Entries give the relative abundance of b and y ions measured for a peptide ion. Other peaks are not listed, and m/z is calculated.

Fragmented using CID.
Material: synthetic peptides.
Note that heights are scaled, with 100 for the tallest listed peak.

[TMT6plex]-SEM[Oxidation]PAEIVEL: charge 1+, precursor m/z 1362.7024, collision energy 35
446.245 | 15% [b2]
593.280 | 22% [b3]
690.333 | 1% [b4]
761.370 | 11% [b5]
770.429 | 8% [y7]
890.413 | 62% [b6]
917.465 | 3% [y8]
1003.497 | 83% [b7]
1046.507 | 1% [y9]
1102.565 | 94% [b8]
1231.608 | 100% [b9]

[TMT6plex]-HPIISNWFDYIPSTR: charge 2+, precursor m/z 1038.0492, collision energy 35
367.229 | 44% [b1]
460.251 | 28% [y4]
573.336 | 8% [y5]
577.366 | 12% [b3]
670.353 | 8% [b9^2]
690.450 | 16% [b4]
736.399 | 84% [y6]
777.482 | 4% [b5]
851.426 | 8% [y7]
891.525 | 16% [b6]
900.470 | 8% [b13^2]
998.494 | 20% [y8]
1077.604 | 8% [b7]
1184.573 | 8% [y9]
1224.673 | 8% [b8]
1298.616 | 8% [y10]
1339.700 | 48% [b9]
1385.648 | 28% [y11]
1498.733 | 12% [y12]
1502.763 | 8% [b10]
1615.847 | 16% [b11]
1708.869 | 100% [y14]

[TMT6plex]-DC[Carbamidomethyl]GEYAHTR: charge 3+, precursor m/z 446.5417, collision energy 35
175.119 | 9% [y1]
207.116 | 25% [y3^2]
242.635 | 10% [y4^2]
276.167 | 24% [y2]
324.167 | 49% [y5^2]
345.197 | 40% [b1]
388.688 | 2% [y6^2]
413.226 | 80% [y3]
417.199 | 7% [y7^2]
484.263 | 76% [y4]
497.214 | 21% [y8^2]
505.228 | 28% [b2]
531.729 | 12% [b7^2]
562.249 | 31% [b3]
582.253 | 19% [b8^2]
647.326 | 47% [y5]
691.292 | 100% [b4]
776.369 | 3% [y6]
833.390 | 2% [y7]
854.355 | 16% [b5]
925.392 | 10% [b6]

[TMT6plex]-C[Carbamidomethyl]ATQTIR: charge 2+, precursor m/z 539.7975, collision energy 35
175.119 | 25% [y1]
259.158 | 1% [y4^2]
288.203 | 9% [y2]
309.682 | 3% [y5^2]
345.201 | 5% [y6^2]
389.251 | 2% [y3]
390.201 | 10% [b1]
461.238 | 9% [b2]
517.309 | 100% [y4]
562.286 | 11% [b3]
618.357 | 8% [y5]
689.394 | 15% [y6]
690.344 | 20% [b4]
791.392 | 20% [b5]
904.476 | 24% [b6]

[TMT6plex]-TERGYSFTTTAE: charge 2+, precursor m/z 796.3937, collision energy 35
320.145 | 1% [y3]
331.218 | 3% [b1]
421.193 | 1% [y4]
460.260 | 5% [b2]
462.243 | 1% [b6^2]
522.241 | 3% [y5]
535.777 | 4% [b7^2]
566.767 | 2% [y10^2]
586.301 | 6% [b8^2]
616.362 | 7% [b3]
631.288 | 2% [y11^2]
636.825 | 16% [b9^2]
669.309 | 7% [y6]
673.383 | 24% [b4]
687.349 | 48% [b10^2]
722.867 | 100% [b11^2]
756.341 | 7% [y7]
836.446 | 4% [b5]
923.478 | 4% [b6]
976.426 | 1% [y9]
1070.547 | 6% [b7]
1132.527 | 6% [y10]
1171.594 | 4% [b8]
1261.570 | 2% [y11]
1272.642 | 4% [b9]
1373.690 | 2% [b10]

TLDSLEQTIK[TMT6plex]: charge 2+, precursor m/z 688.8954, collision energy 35
330.166 | 6% [b3]
376.276 | 100% [y1]
417.198 | 2% [b4]
424.258 | 1% [y5^2]
489.360 | 63% [y2]
524.316 | 3% [y7^2]
530.282 | 11% [b5]
581.829 | 7% [y8^2]
590.407 | 50% [y3]
638.372 | 3% [y9^2]
659.325 | 20% [b6]
718.466 | 38% [y4]
787.383 | 16% [b7]
847.509 | 51% [y5]
888.431 | 23% [b8]
960.593 | 7% [y6]
1001.515 | 29% [b9]
1047.625 | 8% [y7]
1162.652 | 5% [y8]

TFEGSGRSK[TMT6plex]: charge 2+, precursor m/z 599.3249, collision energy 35
249.123 | 6% [b2]
338.719 | 5% [y4^2]
376.276 | 18% [y1]
378.166 | 2% [b3]
410.746 | 100% [y6^2]
411.691 | 4% [b8^2]
435.187 | 4% [b4]
463.308 | 31% [y2]
475.267 | 11% [y7^2]
522.219 | 11% [b5]
548.801 | 8% [y8^2]
579.241 | 17% [b6]
619.409 | 2% [y3]
676.430 | 2% [y4]
735.342 | 6% [b7]
763.462 | 1% [y5]
820.484 | 6% [y6]
822.374 | 6% [b8]
949.526 | 5% [y7]

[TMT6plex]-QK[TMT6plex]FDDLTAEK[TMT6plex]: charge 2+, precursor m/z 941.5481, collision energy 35
358.229 | 4% [b1]
376.276 | 28% [y1]
505.318 | 11% [y2]
546.808 | 9% [b5^2]
576.355 | 11% [y3]
653.874 | 2% [b7^2]
677.403 | 10% [y4]
689.393 | 3% [b8^2]
715.487 | 12% [b2]
753.914 | 10% [b9^2]
762.937 | 19% [y9^2]
790.487 | 91% [y5]
862.555 | 46% [b3]
905.514 | 70% [y6]
977.582 | 73% [b4]
1020.541 | 10% [y7]
1092.609 | 100% [b5]
1167.609 | 14% [y8]
1205.693 | 8% [b6]
1306.741 | 10% [b7]
1377.778 | 10% [b8]
1506.820 | 32% [b9]
1524.867 | 17% [y9]